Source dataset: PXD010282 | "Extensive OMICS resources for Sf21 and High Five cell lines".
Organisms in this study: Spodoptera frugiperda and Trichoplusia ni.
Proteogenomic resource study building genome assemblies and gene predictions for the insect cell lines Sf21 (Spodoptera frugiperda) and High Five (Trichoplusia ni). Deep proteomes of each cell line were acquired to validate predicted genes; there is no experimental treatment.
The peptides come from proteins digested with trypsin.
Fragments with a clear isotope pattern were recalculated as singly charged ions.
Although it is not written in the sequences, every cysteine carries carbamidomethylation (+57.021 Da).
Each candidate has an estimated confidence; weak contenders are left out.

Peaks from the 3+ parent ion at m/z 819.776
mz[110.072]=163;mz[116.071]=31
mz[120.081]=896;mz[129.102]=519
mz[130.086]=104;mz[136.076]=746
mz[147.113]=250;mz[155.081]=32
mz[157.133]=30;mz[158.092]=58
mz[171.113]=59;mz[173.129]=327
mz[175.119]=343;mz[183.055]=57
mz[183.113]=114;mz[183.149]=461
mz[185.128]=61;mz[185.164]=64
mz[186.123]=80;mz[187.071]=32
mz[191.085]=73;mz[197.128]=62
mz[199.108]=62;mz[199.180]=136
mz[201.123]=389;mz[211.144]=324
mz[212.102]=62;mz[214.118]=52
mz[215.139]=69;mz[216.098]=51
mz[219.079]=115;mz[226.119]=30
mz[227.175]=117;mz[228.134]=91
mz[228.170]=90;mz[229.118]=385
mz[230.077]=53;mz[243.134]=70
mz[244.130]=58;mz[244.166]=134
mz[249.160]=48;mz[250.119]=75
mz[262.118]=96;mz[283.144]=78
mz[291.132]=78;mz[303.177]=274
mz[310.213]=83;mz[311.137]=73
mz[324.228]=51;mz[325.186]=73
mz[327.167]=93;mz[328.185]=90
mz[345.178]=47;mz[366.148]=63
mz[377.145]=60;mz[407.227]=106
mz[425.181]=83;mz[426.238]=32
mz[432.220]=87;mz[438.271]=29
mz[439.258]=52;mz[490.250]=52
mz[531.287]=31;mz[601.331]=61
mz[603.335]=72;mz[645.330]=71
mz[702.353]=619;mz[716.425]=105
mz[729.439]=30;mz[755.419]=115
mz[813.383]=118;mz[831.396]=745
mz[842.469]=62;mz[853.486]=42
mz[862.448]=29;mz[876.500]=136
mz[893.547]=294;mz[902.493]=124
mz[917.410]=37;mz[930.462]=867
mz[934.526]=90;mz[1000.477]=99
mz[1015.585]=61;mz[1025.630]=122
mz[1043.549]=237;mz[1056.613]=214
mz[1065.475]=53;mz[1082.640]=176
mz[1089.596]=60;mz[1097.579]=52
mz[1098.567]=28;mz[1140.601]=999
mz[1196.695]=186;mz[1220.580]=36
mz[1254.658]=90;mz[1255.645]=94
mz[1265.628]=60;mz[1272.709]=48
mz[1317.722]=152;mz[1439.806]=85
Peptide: VEVKPILNYFNPLVEGNVEQR (almost certain)
PTMs: none; Chemical formula: C112H177N29O33; Calculated monoisotopic mass: 2456.3064 Da; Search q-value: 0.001; Observed mass: 2456.306 Da; Order not shown by the fragments: V1-E2, K4-N8, F10-N11
Fragment assignments:
1140.601,y10
120.081,Imm-F
930.462,y8
136.076,Imm-Y
831.396,y7
702.353,y6
183.149,internal PI-CO
201.123,a2
229.118,b2
175.119,y1
211.144,internal PI
893.547,b8
303.177,y2
1043.549,y9
1056.613,b9
1317.722,b11
199.180,internal IL-CO
813.383,y7-H2O
227.175,internal IL
755.419,b13-H2O^2
262.118,internal FN
228.134,internal LN
228.170,internal VK
328.185,b3
432.220,y3
310.213,internal PLV
425.181,internal NYF
186.123,internal NV-CO
283.144,internal YF-CO
311.137,internal YF
325.186,internal NPL
645.330,y5
212.102,internal NP
601.331,internal PILNY
158.092,y1-NH3
439.258,b4-NH3
214.118,internal NV
324.228,internal PIL
187.071,internal EG
531.287,y4
438.271,b4-H2O